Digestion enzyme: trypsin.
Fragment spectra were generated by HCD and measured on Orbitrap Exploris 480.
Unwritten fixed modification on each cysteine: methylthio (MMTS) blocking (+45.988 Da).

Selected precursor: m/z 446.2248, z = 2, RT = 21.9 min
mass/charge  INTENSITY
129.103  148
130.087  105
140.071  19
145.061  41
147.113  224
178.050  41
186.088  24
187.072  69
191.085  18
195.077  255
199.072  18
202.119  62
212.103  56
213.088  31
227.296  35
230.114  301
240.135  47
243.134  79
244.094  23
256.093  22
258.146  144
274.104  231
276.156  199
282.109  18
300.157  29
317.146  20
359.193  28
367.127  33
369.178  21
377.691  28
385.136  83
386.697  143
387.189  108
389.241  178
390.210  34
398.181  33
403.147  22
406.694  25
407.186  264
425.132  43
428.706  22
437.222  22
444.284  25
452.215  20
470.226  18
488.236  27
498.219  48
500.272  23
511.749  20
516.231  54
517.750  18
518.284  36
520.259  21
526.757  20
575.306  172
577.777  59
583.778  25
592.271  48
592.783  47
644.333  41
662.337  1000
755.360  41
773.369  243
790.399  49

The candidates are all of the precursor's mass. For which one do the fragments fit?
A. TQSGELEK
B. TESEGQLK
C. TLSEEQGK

The peptide is TQSGELEK (A). b and y ions matched in the spectrum: 9 for A, 2 for B and 2 for C.

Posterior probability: 99%
Marked peaks: 147.113 y1+, 276.156 y2+, 389.241 y3+, 518.284 y4+, 575.306 y5+, 662.337 y6+, 790.399 y7+, 230.114 b2+, 317.146 b3+, 129.103 y1-H2O+, 130.087 y1-NH3+, 258.146 y2-H2O+, 500.272 y4-H2O+, 644.333 y6-H2O+, 773.369 y7-NH3+, 386.697 y7-H2O++, 387.189 y7-NH3++, 212.103 b2-H2O+, 213.088 b2-NH3+, 202.119 a2+, 437.222 precursor-H2O++, 145.061 int SG, 187.072 int GE, 243.134 int EL, 256.093 int SGE-H2O, 274.104 int SGE, 300.157 int GEL